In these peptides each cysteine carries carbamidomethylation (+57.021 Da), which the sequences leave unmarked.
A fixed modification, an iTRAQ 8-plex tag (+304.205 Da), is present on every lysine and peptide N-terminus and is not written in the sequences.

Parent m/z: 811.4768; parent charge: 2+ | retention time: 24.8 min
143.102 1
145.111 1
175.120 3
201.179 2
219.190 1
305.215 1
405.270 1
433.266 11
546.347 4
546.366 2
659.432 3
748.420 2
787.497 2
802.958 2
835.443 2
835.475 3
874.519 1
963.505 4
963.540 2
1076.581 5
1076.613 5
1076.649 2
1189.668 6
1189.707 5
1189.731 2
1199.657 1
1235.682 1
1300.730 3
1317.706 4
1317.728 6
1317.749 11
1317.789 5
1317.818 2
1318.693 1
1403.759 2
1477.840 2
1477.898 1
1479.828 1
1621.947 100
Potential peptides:
#1 QIIQSPTYIVR: 0.99
Mods: only the fixed ones
Molecular formula: C67[13C]7H124N19[15N]O20
Theoretical neutral mass: 1620.9506 Da
Mass error: -7.1 ppm
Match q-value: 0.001
Precursor neutral mass: 1620.939 Da
Order not fixed by the main ion series: P6-Y8, I9-V10
Annotation: 1621.947 = prec | 433.266 = b1 | 1076.613 = y9 | 1189.707 = y10 | 546.347 = b2 | 175.120 = y1 | 659.432 = b3 | 835.475 = y7 | 963.540 = y8 | 787.497 = b4 | 802.958 = prec-17^2 | 405.270 = a1 | 1235.682 = b8 | 305.215 = tag ion | 874.519 = b5

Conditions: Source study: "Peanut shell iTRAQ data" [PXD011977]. The sample material stems from Arachis hypogaea. The sample: run type: fraction series; material: shell; extract: high-pH reversed-phase peptide fraction; itraq channels: mixed treatment conditions. Peptides were produced with trypsin as the protease. Instrument of acquisition: TripleTOF 5600.